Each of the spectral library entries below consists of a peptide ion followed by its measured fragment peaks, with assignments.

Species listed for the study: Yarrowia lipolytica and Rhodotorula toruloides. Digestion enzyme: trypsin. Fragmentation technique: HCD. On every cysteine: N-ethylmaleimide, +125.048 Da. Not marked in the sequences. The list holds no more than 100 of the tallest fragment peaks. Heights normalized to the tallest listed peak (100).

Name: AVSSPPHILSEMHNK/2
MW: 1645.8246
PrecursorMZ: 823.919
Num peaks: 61
110.071 10 immonium H
113.772 2
129.102 2 y1-H2O
136.076 2
143.117 14 a2
143.128 3
148.202 1
148.215 6
148.228 5
148.241 2
159.916 2
171.112 13 b2
178.322 6
237.371 2
240.133 3 b3-H2O
246.106 2
252.108 2 HN internal
258.143 4 b3
261.155 15 y2
269.106 2 MH internal
327.165 11 b4-H2O
398.213 8 y3
424.220 3 b5-H2O
451.883 3
529.256 9 y4
554.782 9 y9 2+
558.344 3
578.782 7
587.787 3
603.306 6 y10 2+
642.832 7 y11-H2O 2+
643.323 7 y11-NH3 2+
651.835 100 y11 2+
676.345 5 b7
693.847 6 b13 2+
695.350 15 y12 2+
713.257 2
738.865 22 y13 2+
745.330 9 y6
750.865 9 b14 2+
759.872 7
761.430 3 a8
788.397 4 y14 2+
789.422 9 b8
805.911 6
806.398 2
814.916 16 precursor-H2O 2+
815.406 11 precursor-NH3 2+
858.413 17 y7
902.510 6 b9
971.504 9 y8
1042.506 5
1108.554 9 y9
1118.576 10 b11
1174.568 3
1205.608 30 y10
1249.623 9 b12
1302.659 30 y11
1386.698 6
1389.699 4 y12
1476.716 9 y13
Confidence: firm, 99%

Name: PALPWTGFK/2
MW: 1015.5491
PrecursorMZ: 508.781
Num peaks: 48
110.071 1
120.080 3 immonium F
129.102 2 y1-H2O
130.086 1 y1-NH3
136.075 3
141.102 20 a2
147.113 3 y1
169.097 60 b2
169.115 1
175.119 1
178.322 1
183.149 1 LP-CO internal
199.180 4
211.144 1 LP internal
227.175 3
237.159 1
282.182 25 b3
284.139 1 PW internal
288.083 2
288.203 1
294.181 2 y2
351.203 4 y3
368.195 5 y6 2+
385.189 1 PWT internal
404.581 1
404.916 2
424.738 7 y7 2+
452.250 6 y4
557.840 1
558.345 2
561.290 2
589.274 3 PWTGF internal
606.366 2
606.868 3
629.399 2
638.332 4 y5
639.327 1
658.354 1
675.379 2
676.380 3
717.371 3 y6-H2O
735.382 100 y6
788.466 2
789.464 4
830.458 2 y7-H2O
848.466 35 y7
902.541 1
919.503 23 y8
Confidence: firm, 99%